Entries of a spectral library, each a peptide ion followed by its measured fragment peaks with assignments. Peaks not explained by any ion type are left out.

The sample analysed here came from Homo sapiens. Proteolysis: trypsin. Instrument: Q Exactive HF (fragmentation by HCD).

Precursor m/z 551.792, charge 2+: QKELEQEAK
84.04	12	immonium E-H2O
84.08	35	immonium K-NH3
86.10	13	immonium L/I
101.07	21	a1
102.06	10	immonium E
129.10	89	y1-H2O
130.09	17	y1-NH3
147.11	39	y1
218.15	41	y2
239.15	31	b2-H2O
240.13	42	b2-NH3
257.16	12	b2
258.14	25	int(KE)
369.18	14	b3-NH3
475.25	13	y4
542.79	94	precursor-H2O++
543.28	100	precursor-NH3++
604.29	22	y5
717.38	24	y6
828.41	9	y7-H2O
846.42	43	y7
ID confidence: secure

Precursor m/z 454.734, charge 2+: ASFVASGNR
72.08	100	immonium V
120.08	82	immonium F
175.12	22	y1
288.13	26	b3-H2O
306.14	8	b3
433.22	21	y4
504.25	61	y5
603.32	28	y6
ID confidence: secure

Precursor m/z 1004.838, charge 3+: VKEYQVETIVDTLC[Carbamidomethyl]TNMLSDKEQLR
228.17	43	b2
357.22	38	b3
416.26	21	y3
545.31	21	y4
648.34	25	b5
673.40	57	y5
747.40	31	b6
747.86	22	y12++
788.43	25	y6
854.92	26	y14++
875.46	100	y7
912.44	22	y15++
961.97	34	y16++
977.50	21	b8
988.54	80	y8
1069.04	26	y18++
1090.58	39	b9
1119.59	42	y9
1133.57	42	y19++
1134.06	64	y19++ 13C
1183.10	40	y20++
1189.65	21	b10
1233.63	56	y10
1304.68	20	b11
1328.65	28	y22++
1334.68	68	y11
1384.67	19	y23-NH3++
1477.69	21	y12-NH3
1494.71	90	y12
1607.79	25	y13
1708.84	25	y14
1823.88	39	y15
ID confidence: secure

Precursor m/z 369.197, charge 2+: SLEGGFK
60.05	9	a1
84.05	6	immonium E-H2O
84.08	27	immonium K-NH3
86.10	47	immonium L/I
102.06	6	immonium E
120.08	73	immonium F
129.10	65	y1-H2O
130.09	9	y1-NH3
147.11	19	y1
173.13	100	a2
201.12	16	b2
244.09	4	int(EGG)
294.18	6	y2
351.21	6	y3
408.22	21	y4
519.26	15	y5-H2O
537.27	42	y5
650.35	4	y6
ID confidence: secure